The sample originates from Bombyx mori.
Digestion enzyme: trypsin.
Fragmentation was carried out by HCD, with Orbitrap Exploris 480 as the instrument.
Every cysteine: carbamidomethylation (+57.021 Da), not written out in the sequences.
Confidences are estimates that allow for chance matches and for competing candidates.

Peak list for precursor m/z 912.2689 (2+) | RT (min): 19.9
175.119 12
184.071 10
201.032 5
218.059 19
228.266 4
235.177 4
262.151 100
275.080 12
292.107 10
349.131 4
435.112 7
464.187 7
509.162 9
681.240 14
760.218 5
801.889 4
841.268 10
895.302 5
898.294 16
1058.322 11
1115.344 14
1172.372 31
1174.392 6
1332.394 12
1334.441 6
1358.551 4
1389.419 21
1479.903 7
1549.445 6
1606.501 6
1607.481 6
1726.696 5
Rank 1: GCGCGCGGCGCGCCER [99%]
Mods: only the fixed ones; Chemical formula: C60H98N26O26S7; Mass error: +2.3 ppm; Bond coverage: 12 of 15; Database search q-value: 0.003
Identified fragments:
175.119 12 y1+
184.071 10 unassigned
201.032 5 unassigned
218.059 19 b2+
228.266 4 unassigned
235.177 4 unassigned
262.151 100 unassigned
275.080 12 b3+
292.107 10 unassigned
349.131 4 unassigned
435.112 7 b4+
464.187 7 y3+
509.162 9 unassigned
681.240 14 y5+
760.218 5 unassigned
801.889 4 unassigned
841.268 10 y6+
895.302 5 unassigned
898.294 16 y7+
1058.322 11 y8+
1115.344 14 y9+
1172.372 31 y10+
1174.392 6 unassigned
1332.394 12 y11+
1334.441 6 unassigned
1358.551 4 unassigned
1389.419 21 y12+
1479.903 7 unassigned
1549.445 6 y13+
1606.501 6 unassigned
1607.481 6 unassigned
1726.696 5 unassigned